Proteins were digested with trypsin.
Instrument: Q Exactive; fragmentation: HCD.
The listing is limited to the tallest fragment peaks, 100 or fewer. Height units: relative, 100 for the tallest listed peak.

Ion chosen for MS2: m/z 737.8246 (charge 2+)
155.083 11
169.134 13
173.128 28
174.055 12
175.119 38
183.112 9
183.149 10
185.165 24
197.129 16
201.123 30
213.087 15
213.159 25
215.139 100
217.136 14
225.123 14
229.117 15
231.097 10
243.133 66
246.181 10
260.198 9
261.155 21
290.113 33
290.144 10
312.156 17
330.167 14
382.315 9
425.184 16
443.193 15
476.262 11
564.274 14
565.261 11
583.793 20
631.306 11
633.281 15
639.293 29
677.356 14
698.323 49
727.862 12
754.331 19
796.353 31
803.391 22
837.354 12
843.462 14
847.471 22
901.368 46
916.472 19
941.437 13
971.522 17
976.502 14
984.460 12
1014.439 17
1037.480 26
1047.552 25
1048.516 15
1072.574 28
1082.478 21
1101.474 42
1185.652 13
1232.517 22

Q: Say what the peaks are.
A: 639.293 = y5; 754.331 = y6; 901.368 = y7; 1014.439 = y8; 1101.474 = y9; 1232.517 = y10; 243.133 = b2; 1037.480 = y9-CH4SO; 225.123 = b2-H2O; 443.193 = b4-H2O; 215.139 = a2

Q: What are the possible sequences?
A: ELMSLM[+15.9949]DEEAYK
Chance of being right: 0.99

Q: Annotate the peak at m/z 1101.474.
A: You are looking at y9 at m/z 1101.474, which corresponds to the last 9 residues (SLMDEEAYK), charge 1+.